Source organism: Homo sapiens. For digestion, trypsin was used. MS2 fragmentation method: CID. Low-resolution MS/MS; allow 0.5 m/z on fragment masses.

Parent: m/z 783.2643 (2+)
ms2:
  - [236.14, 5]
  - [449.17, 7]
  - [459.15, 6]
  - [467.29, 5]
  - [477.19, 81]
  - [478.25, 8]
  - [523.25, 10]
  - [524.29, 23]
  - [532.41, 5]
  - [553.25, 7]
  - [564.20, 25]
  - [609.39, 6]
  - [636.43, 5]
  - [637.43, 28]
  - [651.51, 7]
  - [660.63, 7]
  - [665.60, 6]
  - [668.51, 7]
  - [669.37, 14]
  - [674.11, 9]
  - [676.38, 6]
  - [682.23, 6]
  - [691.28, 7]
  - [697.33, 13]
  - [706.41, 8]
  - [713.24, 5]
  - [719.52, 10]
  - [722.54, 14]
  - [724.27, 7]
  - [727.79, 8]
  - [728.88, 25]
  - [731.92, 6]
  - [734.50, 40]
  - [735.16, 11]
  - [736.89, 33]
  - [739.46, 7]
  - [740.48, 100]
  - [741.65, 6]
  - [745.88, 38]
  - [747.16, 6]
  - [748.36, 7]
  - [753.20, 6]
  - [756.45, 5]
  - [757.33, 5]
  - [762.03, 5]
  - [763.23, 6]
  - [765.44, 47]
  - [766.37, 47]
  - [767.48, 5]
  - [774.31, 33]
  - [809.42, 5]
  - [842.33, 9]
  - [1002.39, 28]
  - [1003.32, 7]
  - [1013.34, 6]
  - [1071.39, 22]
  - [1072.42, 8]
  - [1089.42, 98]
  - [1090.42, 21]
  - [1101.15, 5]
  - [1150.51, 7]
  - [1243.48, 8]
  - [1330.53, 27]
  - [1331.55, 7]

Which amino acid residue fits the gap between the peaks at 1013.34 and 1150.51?
Spacing 137.17 -> histidine (H), residue mass 137.06.

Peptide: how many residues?
Residues: 14.

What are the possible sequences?
GDGWHC(+57.02)EC(+57.02)SPGSC(+57.02)G (99%)

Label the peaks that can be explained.
ion	m/z
y2	236.14
y5-18	459.15
y5	477.19
y5 iso1	478.25
b5	553.25
y6	564.20
y12(2+)	697.33
b6	713.24
y7	724.27
b13(2+) or y13-18(2+)	745.88
prec-18(2+)	774.31
b7	842.33
b8	1002.39
b8 iso1	1003.32
y9	1013.34
b9-18	1071.39
b9-18 iso1	1072.42
b9	1089.42
b9 iso1	1090.42
y10	1150.51
b11	1243.48
b12	1330.53
b12 iso1	1331.55

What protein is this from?
Uromodulin (UMOD, P07911), residues 143 to 156.

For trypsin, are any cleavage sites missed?
No, none.